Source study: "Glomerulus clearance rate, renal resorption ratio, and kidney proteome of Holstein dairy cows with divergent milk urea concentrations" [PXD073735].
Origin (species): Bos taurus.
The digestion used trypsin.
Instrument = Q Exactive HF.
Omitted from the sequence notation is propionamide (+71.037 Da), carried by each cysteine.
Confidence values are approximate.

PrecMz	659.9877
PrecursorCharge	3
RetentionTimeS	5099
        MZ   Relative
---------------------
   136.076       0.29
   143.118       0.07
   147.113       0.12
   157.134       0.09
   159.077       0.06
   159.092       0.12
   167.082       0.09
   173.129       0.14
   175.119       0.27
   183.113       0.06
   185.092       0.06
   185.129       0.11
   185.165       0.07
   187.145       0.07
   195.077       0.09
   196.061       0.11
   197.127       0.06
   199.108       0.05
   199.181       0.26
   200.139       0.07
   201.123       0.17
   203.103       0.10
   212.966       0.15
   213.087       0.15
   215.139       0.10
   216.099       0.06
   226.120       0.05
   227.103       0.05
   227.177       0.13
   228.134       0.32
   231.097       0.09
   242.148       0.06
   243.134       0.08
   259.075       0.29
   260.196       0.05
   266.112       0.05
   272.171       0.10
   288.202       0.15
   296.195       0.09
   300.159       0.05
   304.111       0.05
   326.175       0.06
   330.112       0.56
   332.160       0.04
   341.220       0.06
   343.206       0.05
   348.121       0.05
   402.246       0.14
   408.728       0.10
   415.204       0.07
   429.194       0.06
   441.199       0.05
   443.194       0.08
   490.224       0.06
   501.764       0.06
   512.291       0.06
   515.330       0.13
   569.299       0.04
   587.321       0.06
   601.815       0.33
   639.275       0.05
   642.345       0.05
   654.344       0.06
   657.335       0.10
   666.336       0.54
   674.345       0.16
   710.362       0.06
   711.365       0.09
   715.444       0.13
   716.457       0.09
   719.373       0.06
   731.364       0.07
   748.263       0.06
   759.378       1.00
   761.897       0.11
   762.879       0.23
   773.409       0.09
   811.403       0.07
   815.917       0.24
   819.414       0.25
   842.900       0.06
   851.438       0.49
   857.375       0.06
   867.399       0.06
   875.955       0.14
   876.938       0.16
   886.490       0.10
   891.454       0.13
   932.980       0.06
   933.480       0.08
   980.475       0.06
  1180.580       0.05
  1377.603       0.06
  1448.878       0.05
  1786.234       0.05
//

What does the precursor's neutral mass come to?
The value is 1976.941 Da, the product of (m/z − 1.00728) and 3.

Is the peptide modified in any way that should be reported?
Yes. Mods: oxidation on M2.

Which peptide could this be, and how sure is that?
EM[Oxidation]ALWESLGETWTRPR
ID confidence: 0.99

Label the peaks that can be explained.
159.092 immonium W, 175.119 y1, 213.087 b2-CH4SO, 259.075 b2-H2O, 272.171 y2, 330.112 b3-H2O, 348.121 b3, 408.728 y6++, 443.194 b4-H2O, 501.764 y8++, 512.291 y4-NH3, 601.815 y10++, 657.335 y11-H2O++, 666.336 y11++, 759.378 y12++, 815.917 y13++, 851.438 y14++

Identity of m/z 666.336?
m/z 666.336 is due to y11++, that is, the last 11 residues (ESLGETWTRPR), charge 2+.

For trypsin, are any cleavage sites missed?
No missed sites.